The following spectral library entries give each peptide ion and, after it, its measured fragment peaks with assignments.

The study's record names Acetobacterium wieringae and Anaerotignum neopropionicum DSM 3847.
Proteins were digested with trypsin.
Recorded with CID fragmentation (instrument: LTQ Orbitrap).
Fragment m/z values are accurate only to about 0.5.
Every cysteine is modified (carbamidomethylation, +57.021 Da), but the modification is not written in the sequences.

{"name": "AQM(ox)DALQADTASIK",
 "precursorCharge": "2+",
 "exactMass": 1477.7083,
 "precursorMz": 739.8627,
 "data": {"333.72": 7, "347.24": [15, "y3+ or b3+"], "445.27": [17, "b4-NH3+"], "446.82": 7, "462.46": 8, "498.27": 9, "515.16": [11, "b5-H2O+"], "519.44": [19, "y5+"], "533.18": [34, "b5+"], "572.40": 12, "591.36": 8, "601.22": 9, "628.18": [22, "b6-H2O+"], "631.55": 7, "632.33": 9, "634.42": [44, "y6+"], "640.19": [47, "y12++"], "640.87": 7, "645.33": 17, "646.26": [28, "b6+"], "647.84": 9, "653.96": 7, "681.98": 100, "682.68": 68, "687.25": [16, "y7-H2O+"], "695.51": [7, "y13-H2O++"], "698.75": 8, "700.30": 12, "701.21": 19, "705.48": [80, "y7+"], "707.02": 27, "708.21": 14, "721.39": 15, "722.52": 75, "730.26": 20, "731.12": [74, "precursor-H2O++"], "732.02": 7, "757.21": [7, "b7-NH3+"], "773.62": 8, "774.44": [21, "b7+"], "812.24": 9, "815.81": 7, "830.52": 14, "833.41": [96, "y8+"], "845.36": [19, "b8+"], "906.32": 12, "946.39": [89, "y9+"], "960.21": [16, "b9+"], "1017.66": [28, "y10+"], "1026.39": 7, "1048.58": 7, "1114.52": [10, "b11-H2O+ or y11-H2O+"], "1132.48": [93, "y11+ or b11+"], "1133.39": 8, "1162.25": 10, "1179.39": 11, "1183.09": 7, "1201.39": [10, "b12-H2O+"], "1219.18": 12, "1279.48": [62, "y12+"], "1280.68": [7, "y12+ M+1"], "1303.69": 11, "1314.45": [8, "b13-H2O+"], "1332.54": [11, "b13+"]}}
Match confidence: 99%

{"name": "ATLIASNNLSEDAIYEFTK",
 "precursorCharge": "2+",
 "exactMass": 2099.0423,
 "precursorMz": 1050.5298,
 "data": {"357.03": 9, "395.45": 9, "521.08": 12, "524.23": [21, "y4+"], "535.35": 7, "665.61": 21, "671.21": [11, "b7+"], "679.04": 10, "683.45": 8, "687.50": 30, "700.36": 14, "770.86": 37, "773.29": 14, "800.47": [12, "y6+"], "804.65": 10, "807.22": 12, "816.30": [7, "y14++"], "840.31": 10, "849.32": 16, "850.50": 11, "869.49": 12, "880.66": 28, "884.93": 8, "898.36": [25, "b9+"], "899.22": 25, "908.00": [10, "y16++"], "918.90": 10, "955.55": 11, "986.27": [16, "y8+"], "1005.57": 10, "1014.72": 14, "1024.40": 14, "1032.16": 23, "1033.16": 36, "1035.44": 13, "1040.92": 14, "1097.29": 7, "1115.18": 29, "1153.94": 18, "1202.54": [100, "y10+"], "1229.33": [9, "b12+"], "1272.52": [8, "a13+"], "1282.54": [22, "b13-H2O+"], "1283.71": [13, "b13-H2O+ M+1"], "1314.97": 12, "1315.64": [14, "y11+"], "1316.83": [7, "y11+ M+1"], "1324.81": 9, "1377.84": 18, "1378.70": 7, "1413.61": [44, "b14+"], "1414.23": 13, "1483.63": 9, "1503.95": 7, "1530.43": 10, "1543.67": [9, "y13+"], "1559.61": [16, "b15-NH3+"], "1612.90": 14, "1613.79": 7, "1630.68": [48, "y14+"], "1701.15": 10, "1705.74": [15, "b16+"], "1797.97": 18, "1835.94": 17}}
Match confidence: 99%

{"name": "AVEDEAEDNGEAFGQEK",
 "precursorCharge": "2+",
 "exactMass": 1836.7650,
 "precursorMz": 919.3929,
 "data": {"387.30": 5, "404.40": [7, "y3+"], "443.54": 5, "461.21": [81, "y4+"], "498.25": 7, "526.18": [7, "b5-H2O+"], "544.23": [13, "b5+"], "597.16": [8, "b6-H2O+"], "608.37": [77, "y5+"], "615.07": [13, "b6+"], "627.28": 6, "679.36": [81, "y6+"], "726.19": [15, "b7-H2O+"], "744.17": [26, "b7+"], "769.99": [7, "y14++"], "808.30": [22, "y7+"], "825.56": [15, "y15-H2O++"], "834.21": [17, "y15++"], "841.11": [7, "b8-H2O+"], "859.34": [27, "b8+"], "864.92": 9, "865.55": [49, "y8+"], "901.34": 13, "902.06": 23, "910.58": [7, "precursor-H2O++"], "955.50": [10, "b9-H2O+"], "956.35": 8, "962.50": [6, "y9-NH3+"], "973.45": [16, "b9+"], "979.45": [52, "y9+"], "1030.29": [9, "b10+"], "1076.35": [6, "y10-H2O+"], "1077.42": [12, "y10-NH3+"], "1094.36": [100, "y10+"], "1123.62": 6, "1124.36": 8, "1141.27": [12, "b11-H2O+"], "1142.34": [21, "b11-NH3+"], "1159.41": [39, "b11+"], "1205.37": [10, "y11-H2O+"], "1206.46": [8, "y11-H2O+ M+1"], "1212.47": [24, "b12-H2O+"], "1213.40": 20, "1223.49": [76, "y11+"], "1230.34": [43, "b12+"], "1276.51": [7, "y12-H2O+"], "1277.58": 6, "1294.47": [60, "y12+"], "1341.93": 11, "1358.93": 5, "1359.57": [33, "b13-H2O+"], "1360.46": 28, "1377.28": [83, "b13+"], "1405.62": [5, "y13-H2O+"], "1417.12": 6, "1423.72": [14, "y13+"], "1434.52": [9, "b14+"], "1538.57": [21, "y14+"], "1544.46": [8, "b15-H2O+"], "1545.66": 7, "1562.67": [19, "b15+"], "1673.55": [6, "b16-H2O+"], "1674.52": [7, "b16-NH3+"], "1691.45": [22, "b16+"]}}
Match confidence: 99%

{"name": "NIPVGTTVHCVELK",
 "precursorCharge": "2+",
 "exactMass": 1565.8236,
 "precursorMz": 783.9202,
 "data": {"260.37": 1, "572.38": [3, "y10++"], "639.56": 2, "648.28": [2, "y5+"], "652.57": 1, "661.38": [10, "y12-H2O++"], "662.09": 2, "670.50": [100, "y12++"], "671.64": 2, "731.97": 1, "765.38": [1, "b8-NH3+"], "766.25": 2, "775.07": [5, "precursor-H2O++"], "884.41": [2, "y7+"], "919.50": [1, "b9+"], "985.51": [2, "y8+"], "1080.53": 3, "1086.49": 1, "1143.53": [5, "y10+"], "1144.54": [1, "y10+ M+1"], "1178.60": [1, "b11+"], "1193.62": 2, "1307.50": [3, "b12+"], "1321.60": [2, "y12-H2O+"], "1339.66": [14, "y12+"], "1340.61": [1, "y12+ M+1"]}}
Match confidence: 99%

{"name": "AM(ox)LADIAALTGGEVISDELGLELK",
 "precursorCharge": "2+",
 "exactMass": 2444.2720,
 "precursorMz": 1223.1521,
 "data": {"479.47": 14, "532.36": 7, "559.22": [12, "y5+"], "679.50": 41, "680.55": 51, "730.53": 6, "770.22": 8, "772.54": 7, "773.44": [15, "b8+"], "869.82": 8, "908.55": 10, "916.48": [12, "y8+"], "925.43": 7, "987.25": [23, "b10+"], "995.55": 7, "1003.04": 15, "1003.64": 15, "1004.59": 13, "1010.55": 9, "1017.25": 10, "1026.66": 9, "1044.62": [7, "b11+"], "1106.05": 9, "1116.34": [18, "y10+"], "1116.97": 15, "1140.87": 7, "1150.36": 16, "1159.00": 20, "1179.77": 14, "1188.07": 12, "1191.78": 19, "1192.48": 9, "1193.48": 24, "1196.72": 8, "1202.94": 12, "1206.66": 18, "1211.36": 8, "1213.73": 8, "1329.43": [34, "b14+"], "1332.15": 7, "1398.71": 12, "1401.36": [28, "y13+"], "1402.30": [14, "y13+ M+1"], "1424.30": 9, "1425.13": 12, "1442.50": [28, "b15+"], "1443.61": [12, "b15+ M+1"], "1458.78": [100, "y14+"], "1459.88": [35, "y14+ M+1"], "1484.00": 7, "1529.89": [20, "b16+"], "1541.79": [8, "y15-H2O+"], "1559.32": 11, "1559.97": [40, "y15+"], "1560.97": [7, "y15+ M+1"], "1644.32": 7, "1672.46": 15, "1676.84": 8, "1773.81": [7, "b18+"], "1785.10": 7, "1814.88": [19, "y18+"], "1875.82": 7, "1886.79": [25, "b19+"], "1970.07": 8}}
Match confidence: 99%

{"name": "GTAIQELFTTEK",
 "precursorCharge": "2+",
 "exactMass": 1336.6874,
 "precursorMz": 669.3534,
 "data": {"212.06": [8, "b3-H2O+"], "229.79": [10, "b3+"], "276.10": [6, "y2+"], "282.55": 4, "315.16": [10, "a4+"], "342.41": 5, "343.11": [10, "b4+"], "376.62": 4, "377.27": [22, "y3+"], "436.02": 4, "452.12": 6, "453.70": 11, "460.51": 5, "471.07": [13, "b5+"], "478.28": [49, "y4+"], "498.26": [4, "y8++"], "555.02": [12, "y9++"], "559.36": 3, "581.57": 7, "582.21": [15, "b6-H2O+"], "583.13": 5, "590.37": [8, "y10++"], "600.45": [9, "b6+"], "607.53": 6, "625.30": [62, "y5+"], "626.37": [3, "y5+ M+1"], "638.45": 8, "639.06": 4, "639.84": 5, "642.62": 3, "651.57": 60, "660.48": [75, "precursor-H2O++"], "661.22": 10, "677.68": 4, "678.47": 3, "692.52": 3, "695.15": [15, "b7-H2O+"], "696.28": 5, "713.30": [26, "b7+"], "714.22": [6, "b7+ M+1"], "738.42": [50, "y6+"], "739.36": [5, "y6+ M+1"], "763.73": 4, "829.78": 3, "842.32": [20, "b8-H2O+"], "843.24": 7, "849.56": 3, "860.40": [40, "b8+"], "861.48": [5, "b8+ M+1"], "866.98": 10, "867.62": [71, "y7+"], "868.60": [9, "y7+ M+1"], "943.52": [16, "b9-H2O+"], "950.19": 3, "961.02": 10, "961.66": [17, "b9+"], "977.63": 8, "978.73": 12, "995.48": [100, "y8+"], "996.49": [12, "y8+ M+1"], "1108.48": [11, "y9+"], "1173.34": 6, "1179.67": [6, "y10+"], "1191.27": 11}}
Match confidence: 99%